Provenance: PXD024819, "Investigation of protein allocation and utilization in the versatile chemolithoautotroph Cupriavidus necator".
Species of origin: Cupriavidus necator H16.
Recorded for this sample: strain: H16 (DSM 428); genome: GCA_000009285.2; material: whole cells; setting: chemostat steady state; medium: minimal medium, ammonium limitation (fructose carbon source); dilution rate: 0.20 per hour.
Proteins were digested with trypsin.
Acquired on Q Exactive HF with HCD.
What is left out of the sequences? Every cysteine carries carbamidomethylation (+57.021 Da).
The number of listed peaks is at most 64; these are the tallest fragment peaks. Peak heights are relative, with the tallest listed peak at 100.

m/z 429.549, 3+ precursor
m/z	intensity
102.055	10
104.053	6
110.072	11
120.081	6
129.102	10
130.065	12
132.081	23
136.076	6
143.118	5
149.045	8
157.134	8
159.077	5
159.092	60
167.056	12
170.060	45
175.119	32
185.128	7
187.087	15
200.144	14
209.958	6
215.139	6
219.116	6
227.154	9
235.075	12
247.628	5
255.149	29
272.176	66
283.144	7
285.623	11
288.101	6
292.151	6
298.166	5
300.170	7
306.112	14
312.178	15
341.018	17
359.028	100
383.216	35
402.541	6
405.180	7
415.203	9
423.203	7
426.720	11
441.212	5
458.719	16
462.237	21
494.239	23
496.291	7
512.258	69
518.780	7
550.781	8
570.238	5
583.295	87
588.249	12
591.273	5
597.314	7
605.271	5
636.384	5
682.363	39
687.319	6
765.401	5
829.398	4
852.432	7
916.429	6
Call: WIASM[Oxidation]VAEAHR, 0.99
Modified residues: oxidation on M5
Molecular formula: C56H87N17O16S
Monoisotopic mass: 1285.6237 Da
Matched intensity: 61%
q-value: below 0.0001
Measured neutral mass: 1285.625 Da
Residues whose order the peaks leave open: none
Interpreted peaks: y5 (583.295), y4 (512.258), a2 (272.176), imm W (159.092), y6 (682.363), y3 (383.216), y1 (175.119), y9^2 (494.239), y9-CH4SO^2 (462.237), y8^2 (458.719), y2 (312.178), int(ASM[Oxidation]) (306.112), int(SM[Oxidation]) (235.075), y8-CH4SO^2 (426.720), imm H (110.072), imm E (102.055), y7^2 (415.203), y10^2 (550.781), int(IA-CO) (157.134), b2 (300.170), int(IA) (185.128), y10-CH4SO^2 (518.780), y8-CH4SO (852.432), int(ASM[Oxidation]V) (405.180), y5-H2O^2 (283.144), y8 (916.429), imm M (104.053), y5^2 (292.151), int(ASM[Oxidation]-H2O) (288.101), int(AS) (159.077), y4-H2O^2 (247.628), y7-CH4SO (765.401), b5 (605.271), y7 (829.398)